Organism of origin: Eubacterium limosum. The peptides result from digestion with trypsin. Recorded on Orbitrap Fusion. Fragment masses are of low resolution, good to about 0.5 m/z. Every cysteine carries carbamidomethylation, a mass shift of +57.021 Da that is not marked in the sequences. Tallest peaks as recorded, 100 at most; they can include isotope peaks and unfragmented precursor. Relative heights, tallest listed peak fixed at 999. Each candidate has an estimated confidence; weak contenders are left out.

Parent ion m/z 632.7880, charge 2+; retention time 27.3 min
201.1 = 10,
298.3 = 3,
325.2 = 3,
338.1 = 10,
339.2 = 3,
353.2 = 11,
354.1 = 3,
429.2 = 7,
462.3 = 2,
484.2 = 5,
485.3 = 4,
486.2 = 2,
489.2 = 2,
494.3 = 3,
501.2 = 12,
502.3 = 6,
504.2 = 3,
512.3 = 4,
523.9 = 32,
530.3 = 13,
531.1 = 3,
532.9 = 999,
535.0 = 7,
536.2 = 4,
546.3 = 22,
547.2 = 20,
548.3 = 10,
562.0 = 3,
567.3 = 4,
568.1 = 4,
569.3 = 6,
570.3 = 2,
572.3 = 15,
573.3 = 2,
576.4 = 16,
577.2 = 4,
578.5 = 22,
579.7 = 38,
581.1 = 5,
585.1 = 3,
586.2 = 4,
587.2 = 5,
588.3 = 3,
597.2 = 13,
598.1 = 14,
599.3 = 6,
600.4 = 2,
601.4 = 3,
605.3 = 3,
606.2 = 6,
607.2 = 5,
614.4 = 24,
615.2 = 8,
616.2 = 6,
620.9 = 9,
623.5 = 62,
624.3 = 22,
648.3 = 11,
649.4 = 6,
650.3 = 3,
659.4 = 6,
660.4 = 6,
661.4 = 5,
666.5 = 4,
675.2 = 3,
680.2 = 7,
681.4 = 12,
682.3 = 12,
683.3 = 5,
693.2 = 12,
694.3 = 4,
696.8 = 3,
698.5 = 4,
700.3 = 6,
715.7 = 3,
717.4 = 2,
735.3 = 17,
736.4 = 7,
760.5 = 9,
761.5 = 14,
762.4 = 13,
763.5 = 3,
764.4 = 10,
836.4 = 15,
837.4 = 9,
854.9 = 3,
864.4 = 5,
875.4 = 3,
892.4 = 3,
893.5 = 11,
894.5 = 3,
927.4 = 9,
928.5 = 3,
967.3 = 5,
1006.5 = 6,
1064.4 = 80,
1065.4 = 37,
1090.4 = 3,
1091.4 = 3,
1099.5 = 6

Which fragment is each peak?
1064.4 → y8
532.9 → y8²⁺
523.9 → y8-H2O²⁺
1065.4 → y8 13C

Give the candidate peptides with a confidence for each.
AEPMTYAYYR (confident, 99%)

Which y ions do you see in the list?
y8.

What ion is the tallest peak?
Identity of m/z 532.9: y8²⁺ - the last 8 residues (PMTYAYYR), charge 2+.